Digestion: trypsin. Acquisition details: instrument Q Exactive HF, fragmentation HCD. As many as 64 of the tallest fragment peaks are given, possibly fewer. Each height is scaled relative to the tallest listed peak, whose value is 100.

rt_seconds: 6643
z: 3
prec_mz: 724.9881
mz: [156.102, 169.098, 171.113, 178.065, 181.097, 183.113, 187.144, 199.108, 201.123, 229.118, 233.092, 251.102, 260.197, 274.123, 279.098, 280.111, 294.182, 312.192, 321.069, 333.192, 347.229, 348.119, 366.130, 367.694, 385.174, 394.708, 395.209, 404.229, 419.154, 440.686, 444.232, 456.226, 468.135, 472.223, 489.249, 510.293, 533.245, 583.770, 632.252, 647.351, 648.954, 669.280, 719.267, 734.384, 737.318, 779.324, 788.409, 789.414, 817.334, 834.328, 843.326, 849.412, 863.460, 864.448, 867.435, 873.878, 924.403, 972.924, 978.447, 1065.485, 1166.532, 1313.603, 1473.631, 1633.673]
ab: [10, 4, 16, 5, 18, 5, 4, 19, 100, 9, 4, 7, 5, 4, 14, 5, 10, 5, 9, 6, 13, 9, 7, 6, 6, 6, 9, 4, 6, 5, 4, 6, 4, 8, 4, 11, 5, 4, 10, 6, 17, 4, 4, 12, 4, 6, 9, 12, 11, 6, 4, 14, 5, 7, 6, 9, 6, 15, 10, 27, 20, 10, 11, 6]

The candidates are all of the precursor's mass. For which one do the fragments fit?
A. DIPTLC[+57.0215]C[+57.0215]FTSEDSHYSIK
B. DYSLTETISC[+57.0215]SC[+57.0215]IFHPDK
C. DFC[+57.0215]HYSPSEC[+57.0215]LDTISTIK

It's A: DIPTLC[+57.0215]C[+57.0215]FTSEDSHYSIK.

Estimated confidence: 99%
Peak assignments:
171.113 int PT-CO
181.097 int PT-H2O
199.108 int PT
201.123 a2
229.118 b2
233.092 int YS-H2O
251.102 int YS
260.197 y2
274.123 int LC[+57.0215]
294.182 int IPT-H2O
312.192 int IPT
321.069 int C[+57.0215]C[+57.0215]
347.229 y3
367.694 y6++
468.135 int C[+57.0215]C[+57.0215]F
472.223 int PTLC[+57.0215]
510.293 y4
533.245 y9++
583.770 y10++
632.252 int PTLC[+57.0215]C[+57.0215]
647.351 y5
648.954 y16+++
734.384 y6
737.318 y12++
779.324 int PTLC[+57.0215]C[+57.0215]F
817.334 y13++
849.412 y7
873.878 y14++
924.403 y15++
972.924 y16++
978.447 y8
1065.485 y9
1166.532 y10
1313.603 y11
1473.631 y12
1633.673 y13